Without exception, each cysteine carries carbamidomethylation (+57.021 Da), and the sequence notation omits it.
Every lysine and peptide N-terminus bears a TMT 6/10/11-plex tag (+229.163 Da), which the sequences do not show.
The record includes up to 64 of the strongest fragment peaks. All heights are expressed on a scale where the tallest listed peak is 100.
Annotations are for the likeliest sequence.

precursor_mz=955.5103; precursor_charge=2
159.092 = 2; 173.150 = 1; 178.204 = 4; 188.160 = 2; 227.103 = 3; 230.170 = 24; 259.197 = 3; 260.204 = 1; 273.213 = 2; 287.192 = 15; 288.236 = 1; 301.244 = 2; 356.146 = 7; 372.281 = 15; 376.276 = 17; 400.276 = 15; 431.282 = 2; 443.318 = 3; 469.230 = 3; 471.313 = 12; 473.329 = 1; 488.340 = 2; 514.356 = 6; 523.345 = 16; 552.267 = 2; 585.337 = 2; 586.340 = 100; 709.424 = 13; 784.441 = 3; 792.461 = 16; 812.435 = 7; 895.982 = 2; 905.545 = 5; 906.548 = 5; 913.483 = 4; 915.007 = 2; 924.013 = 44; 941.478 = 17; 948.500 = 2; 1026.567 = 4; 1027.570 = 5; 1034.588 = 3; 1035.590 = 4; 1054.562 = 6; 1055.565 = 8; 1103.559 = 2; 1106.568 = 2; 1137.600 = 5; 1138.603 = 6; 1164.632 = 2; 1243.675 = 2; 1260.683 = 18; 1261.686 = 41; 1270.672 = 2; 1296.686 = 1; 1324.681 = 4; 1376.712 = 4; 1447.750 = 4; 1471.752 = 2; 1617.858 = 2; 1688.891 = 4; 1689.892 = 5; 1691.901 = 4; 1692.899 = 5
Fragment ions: [(376.276, "y1"), (523.345, "y2"), (709.424, "y3"), (1324.681, "y8"), (287.192, "b1"), (400.276, "b2"), (471.313, "b3"), (586.340, "b4"), (812.435, "b6"), (941.478, "b7"), (1054.562, "b8"), (792.461, "y4-CH4SO"), (905.545, "y5-CH4SO"), (1034.588, "y6-CH4SO"), (1260.683, "y8-CH4SO"), (1137.600, "b9-CH4SO"), (259.197, "a1"), (372.281, "a2"), (443.318, "a3"), (784.441, "a6"), (913.483, "a7"), (1026.567, "a8"), (227.103, "int. PE"), (356.146, "int. PEE"), (469.230, "int. PEEI"), (159.092, "imm. W"), (230.170, "intact tag"), (906.548, "y5-CH4SO 13C"), (1027.570, "a8 13C"), (1055.565, "b8 13C"), (1138.603, "b9-CH4SO 13C")]
Candidates, best first:
* GIADPEEIM(ox)WFK (0.99)
Mods: oxidation on M9 | Theoretical neutral mass: 1909.0061 Da | Bonds covered: 10 of 11 | Observed mass: 1909.006 Da | Specificity: one end was not made by the enzyme | Residues the ladder does not order: P5-E6

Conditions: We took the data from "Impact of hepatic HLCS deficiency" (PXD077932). Sample species: Mus musculus. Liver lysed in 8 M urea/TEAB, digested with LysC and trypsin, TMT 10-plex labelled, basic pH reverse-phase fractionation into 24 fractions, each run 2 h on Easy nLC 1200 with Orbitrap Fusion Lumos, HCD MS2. Sample details: run type: fraction series; material: liver; genotype: Hlcs floxed; time: 24 h fasted; tmt mix: eGFP-injected control and iCre-injected Hlcs liver knockout; fraction: 5. Proteolytic enzyme: trypsin. Note that the data were acquired on Orbitrap Fusion Lumos with HCD fragmentation.